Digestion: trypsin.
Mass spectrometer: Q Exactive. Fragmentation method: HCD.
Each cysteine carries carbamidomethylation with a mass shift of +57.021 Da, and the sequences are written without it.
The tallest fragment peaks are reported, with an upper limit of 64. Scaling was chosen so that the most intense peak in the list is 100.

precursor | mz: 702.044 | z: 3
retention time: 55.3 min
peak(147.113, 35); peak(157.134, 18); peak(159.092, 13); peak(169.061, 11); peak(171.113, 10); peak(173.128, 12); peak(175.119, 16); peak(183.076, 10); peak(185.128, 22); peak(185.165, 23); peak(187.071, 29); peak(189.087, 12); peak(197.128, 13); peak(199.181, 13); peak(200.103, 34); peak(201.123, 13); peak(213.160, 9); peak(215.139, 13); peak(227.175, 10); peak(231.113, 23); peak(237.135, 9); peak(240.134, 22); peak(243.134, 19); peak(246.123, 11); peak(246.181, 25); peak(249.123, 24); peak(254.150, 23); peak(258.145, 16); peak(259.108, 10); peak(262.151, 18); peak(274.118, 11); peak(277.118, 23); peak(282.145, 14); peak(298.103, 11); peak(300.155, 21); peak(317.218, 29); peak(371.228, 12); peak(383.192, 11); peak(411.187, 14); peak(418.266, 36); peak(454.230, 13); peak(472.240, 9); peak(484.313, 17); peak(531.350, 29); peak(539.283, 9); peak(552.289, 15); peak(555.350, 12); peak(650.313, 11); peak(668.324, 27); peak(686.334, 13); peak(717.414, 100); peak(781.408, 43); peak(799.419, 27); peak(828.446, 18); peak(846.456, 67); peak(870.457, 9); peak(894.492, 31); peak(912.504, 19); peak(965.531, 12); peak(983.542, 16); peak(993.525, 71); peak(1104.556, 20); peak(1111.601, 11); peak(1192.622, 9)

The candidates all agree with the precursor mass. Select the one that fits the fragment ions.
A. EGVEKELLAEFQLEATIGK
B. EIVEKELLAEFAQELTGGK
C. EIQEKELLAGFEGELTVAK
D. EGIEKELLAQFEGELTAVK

D, EGIEKELLAQFEGELTAVK.

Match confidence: high, 99%
Peaks accounted for: 147.113 -> y1, 246.181 -> y2, 317.218 -> y3, 418.266 -> y4, 531.350 -> y5, 717.414 -> y7, 846.456 -> y8, 993.525 -> y9, 1192.622 -> y11, 187.071 -> b2, 300.155 -> b3, 686.334 -> b6, 799.419 -> b7, 912.504 -> b8, 983.542 -> b9, 1111.601 -> b10, 201.123 -> y4-NH3^2+, 828.446 -> y8-H2O, 1104.556 -> y10-NH3, 552.289 -> y10-H2O^2+, 169.061 -> b2-H2O, 282.145 -> b3-H2O, 411.187 -> b4-H2O, 539.283 -> b5-H2O, 668.324 -> b6-H2O, 781.408 -> b7-H2O, 894.492 -> b8-H2O, 965.531 -> b9-H2O, 157.134 -> int(LA-CO), 171.113 -> int(GI), 185.128 -> int(LA), 197.128 -> int(LT-H2O), 199.181 -> int(LL-CO), 200.103 -> int(AQ), 215.139 -> int(LT), 227.175 -> int(LL), 240.134 -> int(EK-H2O), 243.134 -> int(IE), 249.123 -> int(FE-CO), 258.145 -> int(EK), 259.108 -> int(FE-H2O), 277.118 -> int(FE), 371.228 -> int(IEK), 484.313 -> int(KELL)